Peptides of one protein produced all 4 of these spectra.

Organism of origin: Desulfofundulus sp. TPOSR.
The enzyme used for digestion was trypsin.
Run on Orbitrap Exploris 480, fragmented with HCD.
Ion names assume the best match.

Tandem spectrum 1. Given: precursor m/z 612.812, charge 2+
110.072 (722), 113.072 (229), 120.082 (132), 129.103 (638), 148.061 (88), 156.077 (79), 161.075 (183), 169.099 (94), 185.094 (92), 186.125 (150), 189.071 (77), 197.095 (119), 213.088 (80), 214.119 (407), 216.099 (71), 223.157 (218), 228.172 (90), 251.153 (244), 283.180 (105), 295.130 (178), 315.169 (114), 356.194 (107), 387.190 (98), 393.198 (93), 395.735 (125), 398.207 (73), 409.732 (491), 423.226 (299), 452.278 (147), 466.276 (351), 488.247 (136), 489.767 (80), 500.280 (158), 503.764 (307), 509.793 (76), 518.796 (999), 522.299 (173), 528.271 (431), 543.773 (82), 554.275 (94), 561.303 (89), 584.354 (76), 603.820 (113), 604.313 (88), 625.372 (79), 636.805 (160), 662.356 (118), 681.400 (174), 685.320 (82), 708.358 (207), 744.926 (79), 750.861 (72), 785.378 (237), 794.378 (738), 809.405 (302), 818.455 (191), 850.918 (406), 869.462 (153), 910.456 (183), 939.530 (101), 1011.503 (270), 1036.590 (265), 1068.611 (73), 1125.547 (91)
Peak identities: 148.061 (y1) | 295.130 (y2) | 423.226 (y3) | 522.299 (y4) | 708.358 (y6) | 809.405 (y7) | 910.456 (y8) | 1011.503 (y9) | 1125.547 (y10) | 214.119 (b2) | 315.169 (b3) | 554.275 (y10-H2O++) | 197.095 (b2-NH3) | 398.207 (b4-H2O) | 685.320 (b7-H2O) | 785.378 (b8-NH3) | 186.125 (a2) | 387.190 (internal TGEV) | 120.082 (F immonium)
Possible sequences:
- VNTTTGEVKFE (0.99)

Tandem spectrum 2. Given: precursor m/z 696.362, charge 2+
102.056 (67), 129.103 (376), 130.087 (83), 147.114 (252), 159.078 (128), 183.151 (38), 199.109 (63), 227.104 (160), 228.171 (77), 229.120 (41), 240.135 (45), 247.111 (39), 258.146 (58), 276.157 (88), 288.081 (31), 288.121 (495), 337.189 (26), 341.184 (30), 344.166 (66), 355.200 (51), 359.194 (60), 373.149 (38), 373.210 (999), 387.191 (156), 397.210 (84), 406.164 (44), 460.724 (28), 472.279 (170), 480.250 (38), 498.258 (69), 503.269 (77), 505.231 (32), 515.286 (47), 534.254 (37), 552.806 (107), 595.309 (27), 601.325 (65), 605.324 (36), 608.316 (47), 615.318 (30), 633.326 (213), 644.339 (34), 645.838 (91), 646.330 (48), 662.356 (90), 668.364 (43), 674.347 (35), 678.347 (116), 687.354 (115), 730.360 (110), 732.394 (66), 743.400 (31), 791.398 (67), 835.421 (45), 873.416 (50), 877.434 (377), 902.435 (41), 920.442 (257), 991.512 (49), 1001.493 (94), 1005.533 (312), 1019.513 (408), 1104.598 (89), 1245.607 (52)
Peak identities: 147.114 (y1) | 276.157 (y2) | 373.210 (y3) | 472.279 (y4) | 601.325 (y5) | 730.360 (y6) | 877.434 (y7) | 1005.533 (y8) | 503.269 (y8++) | 1104.598 (y9) | 552.806 (y9++) | 645.838 (y11++) | 159.078 (b2) | 288.121 (b3) | 387.191 (b4) | 515.286 (b5) | 662.356 (b6) | 791.398 (b7) | 920.442 (b8) | 460.724 (b8++) | 1019.513 (b9) | 1245.607 (b11) | 129.103 (y1-H2O) | 130.087 (y1-NH3) | 258.146 (y2-H2O) | 355.200 (y3-H2O) | 608.316 (y10-H2O++) | 498.258 (b5-NH3) | 644.339 (b6-H2O) | 902.435 (b8-H2O) | 1001.493 (b9-H2O) | 359.194 (a4) | 991.512 (a9) | 687.354 (prec-H2O++) | 199.109 (internal PE-CO) | 227.104 (internal PE) | 228.171 (internal VK) | 229.120 (internal EV) | 406.164 (internal FEE) | 505.231 (internal FEEV) | 102.056 (E immonium)
Possible sequences:
- TGEVKFEEVPEK (0.99)

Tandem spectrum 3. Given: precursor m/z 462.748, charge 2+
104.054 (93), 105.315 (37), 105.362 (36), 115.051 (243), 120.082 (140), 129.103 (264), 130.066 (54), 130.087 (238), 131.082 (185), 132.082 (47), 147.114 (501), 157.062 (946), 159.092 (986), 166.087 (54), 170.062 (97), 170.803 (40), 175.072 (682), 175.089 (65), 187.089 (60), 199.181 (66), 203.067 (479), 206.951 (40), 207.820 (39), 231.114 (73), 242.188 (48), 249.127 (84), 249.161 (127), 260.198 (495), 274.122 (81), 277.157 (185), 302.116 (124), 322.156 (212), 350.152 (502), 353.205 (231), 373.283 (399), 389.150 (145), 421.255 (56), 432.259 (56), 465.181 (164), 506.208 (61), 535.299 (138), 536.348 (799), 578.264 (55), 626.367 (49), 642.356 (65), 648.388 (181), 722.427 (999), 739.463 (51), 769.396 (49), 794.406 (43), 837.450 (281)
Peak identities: 147.114 (y1) | 260.198 (y2) | 373.283 (y3) | 536.348 (y4) | 722.427 (y5) | 837.450 (y6) | 203.067 (b2) | 389.150 (b3) | 129.103 (y1-H2O) | 130.087 (y1-NH3) | 242.188 (y2-H2O) | 353.205 (y5-NH3++) | 175.072 (a2) | 249.161 (internal YL-CO) | 274.122 (internal DW-CO) | 277.157 (internal YL) | 302.116 (internal DW) | 322.156 (internal WY-CO) | 350.152 (internal WY) | 465.181 (internal DWY) | 578.264 (internal DWYL) | 159.092 (W immonium)
Possible sequences:
- SDWYLLK (0.99)

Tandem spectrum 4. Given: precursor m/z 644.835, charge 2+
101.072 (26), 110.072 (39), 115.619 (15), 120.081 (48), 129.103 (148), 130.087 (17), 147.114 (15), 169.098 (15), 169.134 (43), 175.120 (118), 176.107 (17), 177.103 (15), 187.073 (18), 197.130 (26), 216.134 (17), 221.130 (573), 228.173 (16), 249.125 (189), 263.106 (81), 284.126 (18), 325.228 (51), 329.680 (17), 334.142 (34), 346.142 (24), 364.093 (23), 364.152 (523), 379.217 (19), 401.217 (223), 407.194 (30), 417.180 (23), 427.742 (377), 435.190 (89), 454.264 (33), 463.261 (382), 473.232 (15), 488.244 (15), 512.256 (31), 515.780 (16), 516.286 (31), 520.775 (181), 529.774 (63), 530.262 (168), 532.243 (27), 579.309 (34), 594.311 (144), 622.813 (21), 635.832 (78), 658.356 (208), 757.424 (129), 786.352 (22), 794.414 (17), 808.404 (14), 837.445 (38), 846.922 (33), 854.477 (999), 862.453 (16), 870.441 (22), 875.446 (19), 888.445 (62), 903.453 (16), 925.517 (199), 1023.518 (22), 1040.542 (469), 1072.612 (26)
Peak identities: 175.120 (y1) | 401.217 (y3) | 530.262 (y4) | 658.356 (y5) | 329.680 (y5++) | 757.424 (y6) | 379.217 (y6++) | 854.477 (y7) | 427.742 (y7++) | 925.517 (y8) | 463.261 (y8++) | 1040.542 (y9) | 520.775 (y9++) | 594.311 (y10++) | 249.125 (b2) | 364.152 (b3) | 435.190 (b4) | 532.243 (b5) | 888.445 (b8) | 837.445 (y7-NH3) | 1023.518 (y9-NH3) | 346.142 (b3-H2O) | 417.180 (b4-H2O) | 870.441 (b8-H2O) | 221.130 (a2) | 407.194 (a4) | 635.832 (prec-H2O++) | 169.098 (internal AP) | 169.134 (internal PV-CO) | 187.073 (internal DA) | 197.130 (internal PV) | 228.173 (internal VK) | 263.106 (internal FD) | 284.126 (internal DAP) | 325.228 (internal PVK) | 334.142 (internal FDA) | 120.081 (F immonium)
Possible sequences:
- TFDAPVKEPER (0.99)

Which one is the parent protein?
Aldehyde:ferredoxin oxidoreductase (SAMN02745219_01163, A0A1M6EA57, Desulfofundulus thermosubterraneus).

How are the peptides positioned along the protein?
VNTTTGEVKFE (8-18), TGEVKFEEVPEK (12-23), SDWYLLK (114-120), TFDAPVKEPER (209-219).

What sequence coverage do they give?
The sequence coverage is 34 of 576 residues, equal to 6%.